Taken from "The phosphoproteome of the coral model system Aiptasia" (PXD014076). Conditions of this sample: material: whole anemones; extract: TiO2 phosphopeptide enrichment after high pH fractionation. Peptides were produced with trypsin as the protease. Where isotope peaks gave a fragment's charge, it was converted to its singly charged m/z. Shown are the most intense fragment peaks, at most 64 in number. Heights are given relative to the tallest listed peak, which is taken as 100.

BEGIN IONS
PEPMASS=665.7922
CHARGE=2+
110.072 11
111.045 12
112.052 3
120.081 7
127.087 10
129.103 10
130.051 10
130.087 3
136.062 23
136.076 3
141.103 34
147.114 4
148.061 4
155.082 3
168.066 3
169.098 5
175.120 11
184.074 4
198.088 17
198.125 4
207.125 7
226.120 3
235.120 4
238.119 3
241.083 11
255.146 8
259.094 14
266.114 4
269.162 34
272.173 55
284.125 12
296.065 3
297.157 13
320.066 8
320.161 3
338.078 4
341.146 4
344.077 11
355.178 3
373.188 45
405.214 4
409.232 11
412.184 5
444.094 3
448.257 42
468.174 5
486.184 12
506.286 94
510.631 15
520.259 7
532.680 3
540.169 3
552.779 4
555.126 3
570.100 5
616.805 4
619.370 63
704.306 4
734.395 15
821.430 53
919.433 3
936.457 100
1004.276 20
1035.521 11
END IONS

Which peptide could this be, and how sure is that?
AGS(+79.97)VDSDLPHPR - 0.99

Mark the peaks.
y1 = 175.120; y2 = 272.173; y3 = 409.232; y4 = 506.286; y5 = 619.370; y6 = 734.395; y7 = 821.430; y8 = 936.457; y9 = 1035.521; b3 = 296.065; y2-NH3 = 255.146; y8-NH3 = 919.433; y10-H3PO4 2+ = 552.779; b3-H3PO4 = 198.088; b4-H3PO4 = 297.157; b5-H3PO4 = 412.184; parent-H3PO4 2+ = 616.805; internal PH-CO = 207.125; internal PH = 235.120; immonium H = 110.072

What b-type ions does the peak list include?
b3.

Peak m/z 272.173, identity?
m/z 272.173 is assigned as y2, that is, the last 2 residues (PR), charge 1+.